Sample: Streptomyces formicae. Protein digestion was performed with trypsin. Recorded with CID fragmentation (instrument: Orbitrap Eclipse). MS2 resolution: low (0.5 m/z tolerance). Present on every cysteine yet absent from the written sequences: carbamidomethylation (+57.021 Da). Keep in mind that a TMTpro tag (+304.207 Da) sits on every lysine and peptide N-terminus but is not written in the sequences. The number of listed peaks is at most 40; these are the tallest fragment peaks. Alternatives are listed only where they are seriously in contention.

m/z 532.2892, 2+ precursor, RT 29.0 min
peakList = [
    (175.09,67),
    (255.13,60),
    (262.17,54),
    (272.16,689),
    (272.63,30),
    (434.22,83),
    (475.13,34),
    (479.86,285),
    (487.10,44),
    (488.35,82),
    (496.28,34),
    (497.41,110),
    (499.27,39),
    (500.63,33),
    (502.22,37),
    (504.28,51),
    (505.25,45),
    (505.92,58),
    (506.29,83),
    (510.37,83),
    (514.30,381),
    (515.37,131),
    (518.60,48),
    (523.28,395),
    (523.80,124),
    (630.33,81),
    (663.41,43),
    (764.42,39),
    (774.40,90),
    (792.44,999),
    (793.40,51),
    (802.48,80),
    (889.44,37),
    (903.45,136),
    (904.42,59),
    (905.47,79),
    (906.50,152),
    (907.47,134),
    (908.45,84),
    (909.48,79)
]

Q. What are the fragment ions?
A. 175.09 (y1), 255.13 (y2-NH3), 272.16 (y2), 434.22 (b1), 488.35 (y4), 505.25 (b2), 523.28 (prec-H2O++), 630.33 (y6), 663.41 (b4), 764.42 (a5), 774.40 (b5-H2O), 792.44 (b5), 793.40 (b5 isotope), 889.44 (b6)

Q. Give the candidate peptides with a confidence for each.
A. EAASEPR (99%)

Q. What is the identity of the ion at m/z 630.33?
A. m/z 630.33 = y6; the last 6 residues (AASEPR), charge 1+.